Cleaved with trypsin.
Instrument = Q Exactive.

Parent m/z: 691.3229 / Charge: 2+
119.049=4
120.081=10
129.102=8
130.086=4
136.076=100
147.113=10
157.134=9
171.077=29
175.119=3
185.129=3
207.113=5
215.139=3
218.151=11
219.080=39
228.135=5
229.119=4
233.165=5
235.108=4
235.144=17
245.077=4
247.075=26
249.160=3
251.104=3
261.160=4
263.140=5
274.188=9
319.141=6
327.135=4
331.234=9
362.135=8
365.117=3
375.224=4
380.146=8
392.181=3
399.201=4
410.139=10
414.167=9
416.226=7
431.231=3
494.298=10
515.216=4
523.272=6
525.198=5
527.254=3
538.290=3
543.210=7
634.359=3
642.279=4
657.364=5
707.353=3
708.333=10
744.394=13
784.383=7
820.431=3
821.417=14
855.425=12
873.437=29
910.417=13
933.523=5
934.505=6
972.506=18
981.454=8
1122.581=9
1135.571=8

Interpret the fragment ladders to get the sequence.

Precursor m/z 691.3229 at 2+ works out to 1380.631 Da neutral mass.

The y series goes from the C-terminus, and its starting value is water plus a proton (19.018):
y1 147.113: +128.095 = K
y2 218.151: +71.038 = A
y3 331.234: +113.083 = L/I
y4 494.298: +163.064 = Y
y5 657.364: +163.066 = Y
y6 744.394: +87.030 = S
y7 873.437: +129.043 = E
y8 972.506: +99.069 = V
y9 1135.571: +163.065 = Y
Whole peptide (MH+) minus the last y ion: 246.07 = a gap, perhaps D + M

We read the b series from the N-terminus, starting from a proton (1.007):
b2 247.075: +246.068 = a gap, perhaps D + M
b3 410.139: +163.064 = Y

From these steps alone: <gap 246.068>YVESYYLAK. Mass does not tell L from I, so L stands for either.

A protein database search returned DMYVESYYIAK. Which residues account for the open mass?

Gap 246.068 -> DM (246.067)
Calculated mass 1380.627 Da; observed 1380.631 Da.

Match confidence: 0.99
Marked peaks:
129.10	y1-H2O+
130.09	y1-NH3+
136.08	Y immonium
147.11	y1+
157.13	int. IA-CO
185.13	int. IA
218.15	y2+
219.08	a2+
229.12	int. VE
235.14	int. YV-CO
247.08	b2+
251.10	int. SY
263.14	int. YV
327.14	int. YY
331.23	y3+
362.14	int. ESY-H2O
380.15	int. ESY
392.18	int. YVE
410.14	b3+
414.17	int. SYY
494.30	y4+
527.25	int. SYYI
543.21	int. ESYY
657.36	y5+
744.39	y6+
855.43	y7-H2O+
873.44	y7+
972.51	y8+
1135.57	y9+
Apparently also in the isolation window: IFSTIIYEPGSR, charge 2, m/z 691.87; its peaks: y1+ 175.12, b2+ 261.16, y4+ 416.23, y6+ 708.33, y7+ 821.42, y8+ 934.51, y10+ 1122.58